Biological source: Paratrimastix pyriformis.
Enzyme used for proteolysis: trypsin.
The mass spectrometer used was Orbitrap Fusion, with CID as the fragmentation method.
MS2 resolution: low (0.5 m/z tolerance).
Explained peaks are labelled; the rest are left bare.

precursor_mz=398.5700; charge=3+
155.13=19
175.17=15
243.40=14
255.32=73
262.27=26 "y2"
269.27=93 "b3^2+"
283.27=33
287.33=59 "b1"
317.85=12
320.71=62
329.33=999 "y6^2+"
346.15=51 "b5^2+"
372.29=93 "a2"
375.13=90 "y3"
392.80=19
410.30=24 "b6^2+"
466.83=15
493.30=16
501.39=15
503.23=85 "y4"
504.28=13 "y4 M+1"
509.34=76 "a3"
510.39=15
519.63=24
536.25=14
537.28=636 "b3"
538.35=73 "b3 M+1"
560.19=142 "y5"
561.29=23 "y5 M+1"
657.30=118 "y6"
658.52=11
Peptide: [+229.1629]-GLHPGQISR
Confidence: 99%
Other contenders: none close
PTMs: a TMT 6/10/11-plex tag on the N-terminus
Calculated monoisotopic mass: 1192.6879 Da
Precursor error: +0.2 ppm
Cleavages seen: 6 of 8
Source protein: T-complex protein 1 subunit delta (PAPYR_8727, A0ABQ8UA52)
Taxon: Paratrimastix pyriformis
Neutral mass: 1192.688 Da